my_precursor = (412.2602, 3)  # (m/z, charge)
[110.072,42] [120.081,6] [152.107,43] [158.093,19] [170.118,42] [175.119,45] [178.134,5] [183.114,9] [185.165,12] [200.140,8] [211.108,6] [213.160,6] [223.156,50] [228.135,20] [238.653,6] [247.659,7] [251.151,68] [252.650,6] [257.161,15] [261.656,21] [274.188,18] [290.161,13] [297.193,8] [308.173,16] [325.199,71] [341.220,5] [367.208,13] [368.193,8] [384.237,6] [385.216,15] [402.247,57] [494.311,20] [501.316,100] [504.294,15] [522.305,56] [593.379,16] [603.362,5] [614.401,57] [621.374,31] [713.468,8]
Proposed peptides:
* HIGK(hib)VLVQVR, probable
Mods: hydroxyisobutyrylation on K4
Chemical formula: C56H99N17O14
Backbone bonds with an ion: 8 of 9
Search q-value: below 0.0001
Protein: Fatty acid synthase (Fasn, P19096)
Residues: 1841-1850
Observed mass: 1233.759 Da
Order not shown by the fragments: H1-I2
Peak annotations: 175.12 = y1, 274.19 = y2, 402.25 = y3, 501.32 = y4, 614.40 = y5, 713.47 = y6, 251.15 = b2, 308.17 = b3, 522.31 = b4, 261.66 = b4++, 621.37 = b5, 158.09 = y1-NH3, 257.16 = y2-NH3, 384.24 = y3-H2O, 290.16 = b3-H2O, 504.29 = b4-H2O, 252.65 = b4-H2O++, 603.36 = b5-H2O, 223.16 = a2, 494.31 = a4, 593.38 = a5, 185.17 = internal VL-CO, 200.14 = internal VQ-CO, 213.16 = internal VL, 228.14 = internal VQ, 341.22 = internal LVQ, 110.07 = Imm-H

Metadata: Sample source (organism): Mus musculus. Proteolysis was carried out with trypsin. Fragmentation was carried out by HCD, with Q Exactive Plus as the instrument.